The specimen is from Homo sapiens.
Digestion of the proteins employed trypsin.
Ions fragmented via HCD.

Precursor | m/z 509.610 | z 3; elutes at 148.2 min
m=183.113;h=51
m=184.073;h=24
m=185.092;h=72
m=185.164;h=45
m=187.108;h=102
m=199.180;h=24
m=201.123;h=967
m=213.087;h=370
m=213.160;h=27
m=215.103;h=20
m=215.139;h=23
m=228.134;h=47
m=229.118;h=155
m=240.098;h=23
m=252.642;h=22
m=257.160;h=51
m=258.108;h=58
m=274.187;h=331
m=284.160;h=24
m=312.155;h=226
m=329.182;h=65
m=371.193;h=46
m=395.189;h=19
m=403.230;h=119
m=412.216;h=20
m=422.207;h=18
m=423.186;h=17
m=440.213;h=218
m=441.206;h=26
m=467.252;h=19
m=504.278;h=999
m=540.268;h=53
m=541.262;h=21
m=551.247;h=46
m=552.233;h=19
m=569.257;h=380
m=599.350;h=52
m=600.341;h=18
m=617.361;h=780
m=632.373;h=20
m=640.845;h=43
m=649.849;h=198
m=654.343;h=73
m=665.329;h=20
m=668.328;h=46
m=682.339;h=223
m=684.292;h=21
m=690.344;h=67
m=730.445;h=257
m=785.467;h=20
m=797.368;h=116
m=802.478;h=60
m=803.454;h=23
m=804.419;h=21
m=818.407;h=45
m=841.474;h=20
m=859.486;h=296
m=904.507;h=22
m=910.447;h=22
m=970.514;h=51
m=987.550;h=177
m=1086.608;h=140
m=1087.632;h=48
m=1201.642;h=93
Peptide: DLPDVQELITQ[+0.9840]VR [99%]
Matched intensity: 88%
Protein: Signal recognition particle subunit SRP68 (SRP68, Q9UHB9)
Organism: Homo sapiens
Observed mass: 1525.808 Da
Residues the ladder does not order: D1-L2, V12-R13
Identified fragments: 185.092 internal-PD-CO, 187.108 internal-DV-CO, 201.123 a2, 213.087 internal-PD, 215.103 internal-DV, 215.139 internal-IT, 228.134 internal-VQ, 229.118 b2, 240.098 internal-QE-H2O, 252.642 y4 2+, 257.160 y2-NH3, 258.108 internal-QE, 274.187 y2, 312.155 internal-PDV, 371.193 internal-QEL, 403.230 y3, 423.186 b4-H2O, 440.213 internal-PDVQ, 504.278 y4, 540.268 b5, 569.257 internal-PDVQE, 599.350 y5-H2O, 600.341 y5-NH3, 617.361 y5, 640.845 y11-H2O 2+, 649.849 y11 2+, 668.328 b6, 682.339 internal-PDVQEL, 730.445 y6, 797.368 b7, 841.474 y7-H2O, 859.486 y7, 910.447 b8, 970.514 y8-NH3, 987.550 y8, 1086.608 y9, 1201.642 y10